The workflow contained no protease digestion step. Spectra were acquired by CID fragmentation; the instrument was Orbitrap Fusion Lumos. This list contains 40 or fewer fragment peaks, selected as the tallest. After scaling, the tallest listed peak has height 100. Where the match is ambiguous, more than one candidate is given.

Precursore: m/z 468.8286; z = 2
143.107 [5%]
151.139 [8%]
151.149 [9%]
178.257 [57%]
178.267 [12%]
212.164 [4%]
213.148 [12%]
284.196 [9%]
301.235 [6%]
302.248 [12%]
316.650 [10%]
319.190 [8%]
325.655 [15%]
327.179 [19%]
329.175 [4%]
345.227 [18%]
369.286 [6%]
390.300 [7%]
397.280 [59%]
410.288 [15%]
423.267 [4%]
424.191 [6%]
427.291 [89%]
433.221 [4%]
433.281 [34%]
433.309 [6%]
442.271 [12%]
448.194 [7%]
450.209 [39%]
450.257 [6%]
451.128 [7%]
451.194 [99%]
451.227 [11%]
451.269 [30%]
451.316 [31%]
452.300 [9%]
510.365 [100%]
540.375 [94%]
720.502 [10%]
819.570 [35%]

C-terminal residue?
The residue is valine (V).

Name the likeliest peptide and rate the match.
  GLLLLPLVV - 0.95

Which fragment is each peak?
510.365 b5 | 540.375 y5 | 427.291 y4 | 397.280 b4 | 819.570 b8 | 720.502 b7 | 284.196 b3 | 369.286 a4

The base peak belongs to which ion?
m/z 510.365 corresponds to b5, i.e. the first 5 residues (GLLLL), charge 1+.

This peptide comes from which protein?
Platelet factor 4 (PF4, P02776), residues 18 to 26.

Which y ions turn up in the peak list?
y4 and y5.

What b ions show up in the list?
b3, b4, b5, b7 and b8.